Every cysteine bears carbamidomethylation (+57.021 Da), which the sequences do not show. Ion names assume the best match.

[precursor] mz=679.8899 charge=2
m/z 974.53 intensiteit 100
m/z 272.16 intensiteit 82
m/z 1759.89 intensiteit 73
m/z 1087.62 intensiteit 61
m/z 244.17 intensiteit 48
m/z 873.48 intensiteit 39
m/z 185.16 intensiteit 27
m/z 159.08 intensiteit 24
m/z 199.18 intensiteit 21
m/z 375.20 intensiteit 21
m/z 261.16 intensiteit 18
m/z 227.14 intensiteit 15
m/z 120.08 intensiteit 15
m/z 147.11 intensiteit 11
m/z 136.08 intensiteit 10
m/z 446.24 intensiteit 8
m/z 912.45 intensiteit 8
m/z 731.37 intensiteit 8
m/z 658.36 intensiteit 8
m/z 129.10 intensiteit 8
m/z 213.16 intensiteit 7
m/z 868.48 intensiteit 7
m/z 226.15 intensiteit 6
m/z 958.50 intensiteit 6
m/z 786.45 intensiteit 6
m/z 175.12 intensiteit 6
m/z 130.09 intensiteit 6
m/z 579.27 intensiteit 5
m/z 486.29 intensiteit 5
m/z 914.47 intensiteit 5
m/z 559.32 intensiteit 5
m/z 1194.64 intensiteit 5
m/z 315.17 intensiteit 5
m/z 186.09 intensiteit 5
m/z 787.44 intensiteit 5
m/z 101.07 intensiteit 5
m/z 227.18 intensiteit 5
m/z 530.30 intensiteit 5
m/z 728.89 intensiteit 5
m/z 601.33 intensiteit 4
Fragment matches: 147.11 is y1 | 244.17 is y2 | 375.20 is y3 | 446.24 is y4 | 559.32 is y5 | 786.45 is y7 | 873.48 is y8 | 974.53 is y9 | 1087.62 is y10 | 159.08 is b2 | 272.16 is b3 | 486.29 is b5 | 129.10 is y1-H2O | 130.09 is y1-NH3 | 226.15 is y2-H2O | 227.14 is y2-NH3 | 1194.64 is b12-H2O | 199.18 is internal-II-CO | 227.18 is internal-II | 315.17 is internal-SNL
Interpretation: SAIITSNLLAMPK, very high, 99%
Molecular formula: C60H107N15O18S
Mass error: +1.0 ppm
Protein: Dynein, axonemal, heavy chain 3, isoform D (Dnah3, Q9VZ77)
Position in protein: 2298-2310
Species: Drosophila melanogaster
Precursor neutral mass: 1357.765 Da

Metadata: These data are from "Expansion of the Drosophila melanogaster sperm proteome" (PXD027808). In terms of species, the sample is from Drosophila melanogaster. Conditions of this sample: strain: w1118; material: sperm from seminal vesicles; time: 7 days old; medium: cornmeal medium. Protein cleavage by trypsin. Data were collected on Q Exactive.